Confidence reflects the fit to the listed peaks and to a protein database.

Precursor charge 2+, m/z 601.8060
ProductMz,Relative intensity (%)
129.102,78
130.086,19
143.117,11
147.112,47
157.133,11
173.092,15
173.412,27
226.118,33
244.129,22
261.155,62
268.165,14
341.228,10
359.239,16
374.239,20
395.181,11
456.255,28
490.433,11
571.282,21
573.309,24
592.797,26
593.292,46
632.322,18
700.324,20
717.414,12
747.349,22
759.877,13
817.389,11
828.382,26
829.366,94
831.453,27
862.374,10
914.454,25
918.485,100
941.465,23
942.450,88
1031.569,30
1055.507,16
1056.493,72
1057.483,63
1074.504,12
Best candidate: GERLDELQDK
ID confidence: 95%
PTMs: none
Elemental formula: C49H83N15O20
Theoretical neutral mass: 1201.5939 Da
Mass error: +3.0 ppm
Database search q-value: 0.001
Source protein: Vesicle-associated membrane protein 4 (VAMP4, O75379)
Protein positions: 78-87
Neutral mass: 1201.597 Da
Stretches of unproven order: G1-L4, L7-Q8
Ions assigned: 129.102 = y1-H2O | 130.086 = y1-NH3 | 147.112 = y1 | 244.129 = y2-H2O | 456.255 = b4 | 571.282 = b5 | 592.797 = parent-H2O++ | 593.292 = parent-NH3++ | 632.322 = y5 | 700.324 = b6 | 747.349 = y6 | 941.465 = b8 | 1056.493 = b9

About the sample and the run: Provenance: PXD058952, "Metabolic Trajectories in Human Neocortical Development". Source organism: Homo sapiens. The digesting enzyme was trypsin. Which instrument and fragmentation? Orbitrap Fusion and HCD.